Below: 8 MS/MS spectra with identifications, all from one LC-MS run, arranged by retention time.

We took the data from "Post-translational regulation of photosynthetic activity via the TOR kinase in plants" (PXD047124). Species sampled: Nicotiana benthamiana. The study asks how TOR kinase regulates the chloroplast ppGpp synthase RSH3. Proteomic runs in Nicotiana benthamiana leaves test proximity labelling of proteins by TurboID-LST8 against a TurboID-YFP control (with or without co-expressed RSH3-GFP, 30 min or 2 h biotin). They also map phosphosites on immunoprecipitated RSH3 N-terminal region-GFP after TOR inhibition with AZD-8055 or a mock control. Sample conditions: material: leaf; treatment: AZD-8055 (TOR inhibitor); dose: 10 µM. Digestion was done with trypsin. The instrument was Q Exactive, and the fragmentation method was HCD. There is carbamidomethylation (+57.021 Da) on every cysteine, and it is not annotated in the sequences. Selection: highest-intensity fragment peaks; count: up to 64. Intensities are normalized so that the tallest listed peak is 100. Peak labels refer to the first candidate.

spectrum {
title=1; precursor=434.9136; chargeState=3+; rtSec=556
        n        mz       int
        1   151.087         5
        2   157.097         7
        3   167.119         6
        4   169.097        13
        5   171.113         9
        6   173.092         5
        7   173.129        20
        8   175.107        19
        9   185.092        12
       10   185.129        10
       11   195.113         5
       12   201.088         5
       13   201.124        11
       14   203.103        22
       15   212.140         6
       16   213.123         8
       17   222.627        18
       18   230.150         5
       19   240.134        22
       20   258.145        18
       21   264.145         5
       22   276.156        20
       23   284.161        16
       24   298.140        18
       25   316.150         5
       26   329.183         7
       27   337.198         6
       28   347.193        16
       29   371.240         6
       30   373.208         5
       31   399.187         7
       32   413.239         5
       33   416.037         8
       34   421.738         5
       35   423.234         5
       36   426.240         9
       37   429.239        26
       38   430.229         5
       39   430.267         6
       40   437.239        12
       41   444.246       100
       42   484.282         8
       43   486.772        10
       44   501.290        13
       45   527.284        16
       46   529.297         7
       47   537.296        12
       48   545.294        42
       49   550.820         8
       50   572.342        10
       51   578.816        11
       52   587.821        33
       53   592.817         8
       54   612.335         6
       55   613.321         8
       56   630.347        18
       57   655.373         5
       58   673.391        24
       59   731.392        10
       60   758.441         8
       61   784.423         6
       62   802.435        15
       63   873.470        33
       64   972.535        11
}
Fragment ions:
m/z 276.156: y2
m/z 347.193: y3
m/z 444.246: y4
m/z 222.627: y4++
m/z 545.294: y5
m/z 673.391: y6
m/z 337.198: y6++
m/z 802.435: y7
m/z 873.470: y8
m/z 437.239: y8++
m/z 972.535: y9
m/z 486.772: y9++
m/z 537.296: y10++
m/z 587.821: y11++
m/z 230.150: b2
m/z 430.267: b4
m/z 630.347: b6
m/z 758.441: b7
m/z 578.816: b11++
m/z 258.145: y2-H2O
m/z 329.183: y3-H2O
m/z 426.240: y4-H2O
m/z 527.284: y5-H2O
m/z 264.145: y5-H2O++
m/z 655.373: y6-H2O
m/z 784.423: y7-H2O
m/z 212.140: b2-H2O
m/z 213.123: b2-NH3
m/z 157.097: b3-H2O++
m/z 413.239: b4-NH3
m/z 484.282: b5-NH3
m/z 612.335: b6-H2O
m/z 613.321: b6-NH3
m/z 421.738: b8-NH3++
m/z 429.239: parent-NH3+++
m/z 169.097: PA internal
m/z 171.113: VA internal
m/z 173.092: AE-CO internal
m/z 173.129: TV-CO internal
m/z 175.107: TT-CO internal
m/z 185.092: TT-H2O internal
m/z 201.088: AE internal
m/z 201.124: TV internal
m/z 203.103: TT internal
m/z 298.140: PAE internal
m/z 373.208: TTVA internal
m/z 399.187: TPAE internal
m/z 430.229: AEKT internal
ID: KTTVAEKTPAEK 0.99
Intensity explained: 83%

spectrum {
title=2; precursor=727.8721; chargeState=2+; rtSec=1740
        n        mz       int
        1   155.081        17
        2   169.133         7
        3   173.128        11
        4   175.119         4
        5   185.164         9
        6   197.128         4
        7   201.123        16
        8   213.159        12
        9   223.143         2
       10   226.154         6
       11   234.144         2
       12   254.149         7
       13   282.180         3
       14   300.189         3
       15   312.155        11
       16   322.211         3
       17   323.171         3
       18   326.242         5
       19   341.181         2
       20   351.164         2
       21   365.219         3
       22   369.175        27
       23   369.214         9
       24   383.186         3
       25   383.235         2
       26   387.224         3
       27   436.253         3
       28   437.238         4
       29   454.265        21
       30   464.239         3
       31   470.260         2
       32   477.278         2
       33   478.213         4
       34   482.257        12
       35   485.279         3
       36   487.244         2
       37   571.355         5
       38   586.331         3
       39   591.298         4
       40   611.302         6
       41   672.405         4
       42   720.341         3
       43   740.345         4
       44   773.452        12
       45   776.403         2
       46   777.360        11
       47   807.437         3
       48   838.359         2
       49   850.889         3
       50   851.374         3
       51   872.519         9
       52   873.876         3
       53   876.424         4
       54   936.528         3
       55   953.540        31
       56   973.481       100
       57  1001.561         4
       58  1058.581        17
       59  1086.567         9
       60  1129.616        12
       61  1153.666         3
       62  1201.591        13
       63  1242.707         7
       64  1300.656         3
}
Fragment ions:
m/z 234.144: y2
m/z 478.213: y4
m/z 591.298: y5
m/z 720.341: y6
m/z 777.360: y7
m/z 876.424: y8
m/z 973.481: y9
m/z 487.244: y9++
m/z 1086.567: y10
m/z 1201.591: y11
m/z 1300.656: y12
m/z 155.081: b2
m/z 254.149: b3
m/z 369.175: b4
m/z 482.257: b5
m/z 351.164: b4-H2O
m/z 226.154: a3
m/z 341.181: a4
m/z 454.265: a5
m/z 169.133: PV-CO internal
m/z 197.128: PV internal
m/z 312.155: PVD internal
m/z 611.302: PVGELD internal
ID: GPVDIPVGELDESK 0.99
Intensity explained: 54%

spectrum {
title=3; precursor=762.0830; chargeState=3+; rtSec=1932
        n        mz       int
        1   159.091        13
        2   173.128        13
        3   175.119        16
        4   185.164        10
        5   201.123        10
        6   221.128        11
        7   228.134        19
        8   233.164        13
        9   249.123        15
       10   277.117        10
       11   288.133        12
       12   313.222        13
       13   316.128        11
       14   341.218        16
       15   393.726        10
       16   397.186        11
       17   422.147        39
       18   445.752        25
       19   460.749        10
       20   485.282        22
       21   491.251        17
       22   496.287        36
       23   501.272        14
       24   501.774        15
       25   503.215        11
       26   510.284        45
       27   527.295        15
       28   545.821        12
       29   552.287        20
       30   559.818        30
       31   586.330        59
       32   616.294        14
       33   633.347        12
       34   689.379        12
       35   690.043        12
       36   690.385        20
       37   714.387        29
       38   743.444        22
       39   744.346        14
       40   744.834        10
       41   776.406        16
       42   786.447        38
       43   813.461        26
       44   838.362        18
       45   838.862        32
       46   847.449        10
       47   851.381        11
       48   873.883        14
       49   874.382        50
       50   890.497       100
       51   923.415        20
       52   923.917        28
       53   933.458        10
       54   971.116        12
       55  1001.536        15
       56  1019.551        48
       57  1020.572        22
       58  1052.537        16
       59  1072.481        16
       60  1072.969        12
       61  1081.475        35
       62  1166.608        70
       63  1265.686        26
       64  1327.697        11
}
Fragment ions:
m/z 890.497: y7
m/z 445.752: y7++
m/z 1166.608: y9
m/z 552.287: b5
m/z 460.749: b9++
m/z 1019.551: b10
m/z 510.284: b10++
m/z 559.818: b11++
m/z 1265.686: b12
m/z 633.347: b12++
m/z 776.406: y6-NH3
m/z 1001.536: b10-H2O
m/z 501.272: b10-H2O++
m/z 501.774: b10-NH3++
m/z 503.215: EPFE internal
m/z 616.294: PFEEL internal
ID: ATNHKPLTGVVFEPFEELKK 0.90
Intensity explained: 34%

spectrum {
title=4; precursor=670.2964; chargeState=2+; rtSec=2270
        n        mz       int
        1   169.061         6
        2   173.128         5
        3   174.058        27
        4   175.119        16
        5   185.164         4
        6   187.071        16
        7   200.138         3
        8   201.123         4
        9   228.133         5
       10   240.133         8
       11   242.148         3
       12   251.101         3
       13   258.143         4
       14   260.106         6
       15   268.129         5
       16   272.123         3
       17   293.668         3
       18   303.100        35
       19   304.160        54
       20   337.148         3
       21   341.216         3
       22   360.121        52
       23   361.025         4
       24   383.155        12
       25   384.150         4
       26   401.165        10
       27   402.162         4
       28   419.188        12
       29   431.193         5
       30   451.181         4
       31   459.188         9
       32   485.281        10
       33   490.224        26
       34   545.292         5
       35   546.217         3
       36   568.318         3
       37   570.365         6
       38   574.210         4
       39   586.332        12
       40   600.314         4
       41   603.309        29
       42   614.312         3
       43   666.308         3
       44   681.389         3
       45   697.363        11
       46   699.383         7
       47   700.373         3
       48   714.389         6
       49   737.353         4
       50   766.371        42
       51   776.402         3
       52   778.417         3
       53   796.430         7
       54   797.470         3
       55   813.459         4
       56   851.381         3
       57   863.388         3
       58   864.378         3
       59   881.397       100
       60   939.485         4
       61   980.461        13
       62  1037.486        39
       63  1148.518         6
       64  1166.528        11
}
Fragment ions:
m/z 175.119: y1
m/z 304.160: y2
m/z 419.188: y3
m/z 490.224: y4
m/z 603.309: y5
m/z 766.371: y6
m/z 881.397: y7
m/z 980.461: y8
m/z 1037.486: y9
m/z 1166.528: y10
m/z 174.058: b1
m/z 303.100: b2
m/z 360.121: b3
m/z 459.188: b4
m/z 574.210: b5
m/z 402.162: y3-NH3
m/z 863.388: y7-H2O
m/z 864.378: y7-NH3
m/z 1148.518: y10-H2O
m/z 431.193: a4
m/z 546.217: a5
m/z 169.061: EG-H2O internal
m/z 187.071: EG internal
m/z 272.123: GVD internal
m/z 401.165: EGVD internal
ID: [Acetyl]-MEGVDYLADER 0.99
Intensity explained: 74%

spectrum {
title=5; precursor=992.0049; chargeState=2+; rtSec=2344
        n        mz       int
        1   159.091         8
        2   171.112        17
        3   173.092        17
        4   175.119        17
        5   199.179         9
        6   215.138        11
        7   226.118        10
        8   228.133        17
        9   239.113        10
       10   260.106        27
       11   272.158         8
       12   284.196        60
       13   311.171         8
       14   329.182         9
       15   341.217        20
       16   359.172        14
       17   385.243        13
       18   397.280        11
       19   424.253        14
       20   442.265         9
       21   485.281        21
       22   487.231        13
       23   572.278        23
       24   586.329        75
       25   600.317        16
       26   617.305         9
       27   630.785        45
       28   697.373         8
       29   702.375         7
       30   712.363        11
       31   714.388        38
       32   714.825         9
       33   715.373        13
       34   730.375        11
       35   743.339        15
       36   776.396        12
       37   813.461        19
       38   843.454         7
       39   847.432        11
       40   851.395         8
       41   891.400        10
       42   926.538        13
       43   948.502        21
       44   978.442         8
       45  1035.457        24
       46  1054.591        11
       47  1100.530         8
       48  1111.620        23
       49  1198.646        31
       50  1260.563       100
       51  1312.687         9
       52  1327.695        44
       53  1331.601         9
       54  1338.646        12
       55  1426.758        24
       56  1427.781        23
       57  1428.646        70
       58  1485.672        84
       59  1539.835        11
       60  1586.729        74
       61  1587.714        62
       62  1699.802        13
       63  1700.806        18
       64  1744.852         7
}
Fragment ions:
m/z 175.119: y1
m/z 572.278: y4
m/z 891.400: y7
m/z 1035.457: y9
m/z 1260.563: y11
m/z 630.785: y11++
m/z 1331.601: y12
m/z 1428.646: y13
m/z 714.825: y13++
m/z 1485.672: y14
m/z 743.339: y14++
m/z 1586.729: y15
m/z 1699.802: y16
m/z 171.112: b2
m/z 284.196: b3
m/z 397.280: b4
m/z 215.138: IT internal
m/z 226.118: PQ internal
m/z 272.158: ITG internal
m/z 385.243: IITG internal
m/z 1700.806: y16 isotope
ID: GIIITGPAPQGSGFDFYSR 0.99
Intensity explained: 46%

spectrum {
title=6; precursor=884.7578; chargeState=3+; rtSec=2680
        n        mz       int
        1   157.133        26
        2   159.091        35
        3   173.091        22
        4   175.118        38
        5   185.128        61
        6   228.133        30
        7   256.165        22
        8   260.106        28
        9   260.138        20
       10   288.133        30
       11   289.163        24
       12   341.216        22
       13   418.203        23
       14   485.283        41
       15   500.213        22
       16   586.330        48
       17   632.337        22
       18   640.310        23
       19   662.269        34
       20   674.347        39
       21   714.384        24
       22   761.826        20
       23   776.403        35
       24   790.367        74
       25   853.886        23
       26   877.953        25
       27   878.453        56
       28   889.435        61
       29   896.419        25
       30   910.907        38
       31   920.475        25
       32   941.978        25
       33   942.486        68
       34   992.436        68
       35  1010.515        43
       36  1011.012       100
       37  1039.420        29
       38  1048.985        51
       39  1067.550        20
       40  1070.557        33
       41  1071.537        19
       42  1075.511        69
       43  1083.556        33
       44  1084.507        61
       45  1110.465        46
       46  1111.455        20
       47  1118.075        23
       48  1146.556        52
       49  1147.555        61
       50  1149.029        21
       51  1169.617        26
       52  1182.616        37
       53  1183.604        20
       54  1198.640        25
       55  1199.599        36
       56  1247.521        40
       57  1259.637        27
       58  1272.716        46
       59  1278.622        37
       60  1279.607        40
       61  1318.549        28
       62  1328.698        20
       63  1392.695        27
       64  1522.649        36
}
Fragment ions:
m/z 175.118: y1
m/z 1039.420: y8
m/z 1110.465: y9
m/z 1247.521: y10
m/z 1318.549: y11
m/z 1522.649: y13
m/z 761.826: y13++
m/z 853.886: y15++
m/z 910.907: y16++
m/z 992.436: y17++
m/z 1048.985: y18++
m/z 1084.507: y19++
m/z 185.128: b2
m/z 256.165: b3
m/z 1169.617: b12-H2O
m/z 157.133: a2
ID: LAATQALYNALGFAHANFNNDMER 0.99
Intensity explained: 27%

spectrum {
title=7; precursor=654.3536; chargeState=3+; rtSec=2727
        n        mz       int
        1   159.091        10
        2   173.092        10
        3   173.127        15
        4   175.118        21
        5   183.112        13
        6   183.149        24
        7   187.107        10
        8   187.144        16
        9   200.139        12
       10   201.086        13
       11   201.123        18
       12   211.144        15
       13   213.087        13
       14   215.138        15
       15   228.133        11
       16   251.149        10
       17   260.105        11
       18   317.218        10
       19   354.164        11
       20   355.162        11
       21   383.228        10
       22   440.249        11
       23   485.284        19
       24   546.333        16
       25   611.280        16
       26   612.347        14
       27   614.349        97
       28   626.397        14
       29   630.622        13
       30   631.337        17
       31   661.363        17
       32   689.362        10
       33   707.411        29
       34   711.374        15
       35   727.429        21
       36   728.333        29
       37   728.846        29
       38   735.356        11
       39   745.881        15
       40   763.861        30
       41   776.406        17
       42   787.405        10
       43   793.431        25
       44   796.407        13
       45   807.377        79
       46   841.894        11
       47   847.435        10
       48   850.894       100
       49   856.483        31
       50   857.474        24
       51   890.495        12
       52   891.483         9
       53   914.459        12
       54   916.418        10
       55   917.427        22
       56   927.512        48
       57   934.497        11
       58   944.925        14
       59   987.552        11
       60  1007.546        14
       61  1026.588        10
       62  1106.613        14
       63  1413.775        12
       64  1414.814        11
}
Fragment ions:
m/z 317.218: y3
m/z 614.349: y6
m/z 727.429: y7
m/z 856.483: y8
m/z 927.512: y9
m/z 1026.588: y10
m/z 735.356: b6
m/z 354.164: b3-H2O
ID: EELYSLVTVAEIPAEGLK 0.90
Intensity explained: 19%

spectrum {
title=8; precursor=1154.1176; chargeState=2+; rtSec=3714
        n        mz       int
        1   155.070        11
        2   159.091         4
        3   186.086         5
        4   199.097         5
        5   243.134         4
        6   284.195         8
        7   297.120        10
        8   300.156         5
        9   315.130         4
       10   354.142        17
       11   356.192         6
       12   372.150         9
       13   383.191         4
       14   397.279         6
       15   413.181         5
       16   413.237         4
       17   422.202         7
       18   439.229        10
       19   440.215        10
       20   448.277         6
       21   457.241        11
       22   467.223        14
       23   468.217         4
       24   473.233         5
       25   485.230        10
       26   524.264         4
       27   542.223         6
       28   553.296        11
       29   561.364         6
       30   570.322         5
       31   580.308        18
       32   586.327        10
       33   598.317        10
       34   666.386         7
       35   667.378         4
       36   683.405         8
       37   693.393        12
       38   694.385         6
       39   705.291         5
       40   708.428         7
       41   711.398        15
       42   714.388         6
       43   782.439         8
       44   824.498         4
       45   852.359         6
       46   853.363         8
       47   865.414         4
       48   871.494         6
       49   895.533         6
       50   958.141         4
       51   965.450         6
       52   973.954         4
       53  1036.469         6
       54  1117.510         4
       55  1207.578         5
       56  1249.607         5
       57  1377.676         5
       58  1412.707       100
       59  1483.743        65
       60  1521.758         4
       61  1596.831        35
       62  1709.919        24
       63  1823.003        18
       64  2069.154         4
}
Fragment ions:
m/z 448.277: y4
m/z 561.364: y5
m/z 708.428: y6
m/z 871.494: y7
m/z 1412.707: y11
m/z 1483.743: y12
m/z 1596.831: y13
m/z 1709.919: y14
m/z 1823.003: y15
m/z 315.130: b3
m/z 372.150: b4
m/z 485.230: b5
m/z 598.317: b6
m/z 711.398: b7
m/z 824.498: b8
m/z 895.533: b9
m/z 297.120: b3-H2O
m/z 354.142: b4-H2O
m/z 467.223: b5-H2O
m/z 580.308: b6-H2O
m/z 693.393: b7-H2O
m/z 694.385: b7-NH3
m/z 457.241: a5
m/z 570.322: a6
m/z 683.405: a7
m/z 186.086: GQ internal
m/z 284.195: GIL internal
m/z 356.192: GQGI internal
m/z 397.279: GILL internal
m/z 413.181: PWE internal
m/z 542.223: PWEE internal
m/z 705.291: PWEEY internal
m/z 852.359: PWEEYF internal
m/z 159.091: W immonium
ID: EGQGILLLAPWEEYFLSTIK 0.99
Intensity explained: 73%